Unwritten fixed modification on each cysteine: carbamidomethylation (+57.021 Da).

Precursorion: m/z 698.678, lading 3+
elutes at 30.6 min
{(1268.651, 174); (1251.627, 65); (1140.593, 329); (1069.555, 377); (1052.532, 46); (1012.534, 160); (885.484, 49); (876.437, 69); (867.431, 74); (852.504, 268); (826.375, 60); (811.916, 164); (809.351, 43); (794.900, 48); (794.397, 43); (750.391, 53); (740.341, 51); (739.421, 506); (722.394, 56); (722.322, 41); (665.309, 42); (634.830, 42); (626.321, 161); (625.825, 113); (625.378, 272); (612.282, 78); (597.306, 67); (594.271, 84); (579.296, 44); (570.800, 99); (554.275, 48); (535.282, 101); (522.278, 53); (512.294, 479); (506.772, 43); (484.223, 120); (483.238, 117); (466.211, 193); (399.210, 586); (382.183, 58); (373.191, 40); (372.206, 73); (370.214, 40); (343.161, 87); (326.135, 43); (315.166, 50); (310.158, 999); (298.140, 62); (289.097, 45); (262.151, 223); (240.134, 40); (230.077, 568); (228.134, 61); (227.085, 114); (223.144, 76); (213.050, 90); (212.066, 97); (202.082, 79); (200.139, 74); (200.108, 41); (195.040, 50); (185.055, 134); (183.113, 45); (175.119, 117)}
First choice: DNLEK[+226.0776]QAGCLNLIHSR (highly likely)
Mods: biotinylation on K5
Formula: C87H144N28O28S2
Cleavages seen: 14 of 15
From protein: ribose-phosphate diphosphokinase (Prps, Q9VT33)
Protein positions: 32-47
Organism: Drosophila melanogaster
Measured neutral mass: 2093.012 Da
Order not fixed by the main ion series: D1-N2
Fragment ions: y1+ 175.119; y3++ 200.108; internal-NL-CO 200.139; a2+ 202.082; b2-H2O+ 212.066; b2-NH3+ 213.050; internal-NL 228.134; b2+ 230.077; y2+ 262.151; internal-AGC 289.097; a3+ 315.166; b3-NH3+ 326.135; b3+ 343.161; y6++ 370.214; y3-NH3+ 382.183; y3+ 399.210; internal-EK[+226.0776]-H2O 466.211; internal-K[+226.0776]Q 483.238; internal-EK[+226.0776] 484.223; y8++ 506.772; y4+ 512.294; y9++ 535.282; internal-K[+226.0776]QA 554.275; y10++ 570.800; internal-LEK[+226.0776]-H2O 579.296; internal-EK[+226.0776]Q-H2O 594.271; internal-LEK[+226.0776] 597.306; internal-EK[+226.0776]Q 612.282; y5+ 625.378; y11-H2O++ 625.825; y11-NH3++ 626.321; y11++ 634.830; y6-NH3+ 722.394; y6+ 739.421; b5-NH3+ 809.351; y12++ 811.916; b5+ 826.375; y7+ 852.504; y13-H2O++ 867.431; y13++ 876.437; y8+ 1012.534; y9-NH3+ 1052.532; y9+ 1069.555; y10+ 1140.593; y11-NH3+ 1251.627; y11+ 1268.651

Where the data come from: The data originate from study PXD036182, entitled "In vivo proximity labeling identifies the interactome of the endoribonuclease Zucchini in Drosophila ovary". Organism(s): Drosophila melanogaster. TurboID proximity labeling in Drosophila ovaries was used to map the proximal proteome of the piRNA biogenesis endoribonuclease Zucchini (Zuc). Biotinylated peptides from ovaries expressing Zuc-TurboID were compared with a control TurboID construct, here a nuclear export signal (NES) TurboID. Experimental condition: material: ovary; genotype: transgenic Zucchini-TurboID; treatment: bait: Zucchini-TurboID; extract: streptavidin-enriched biotinylated peptides. Digestion protease: trypsin. Instrument and fragmentation method: Orbitrap Eclipse, HCD.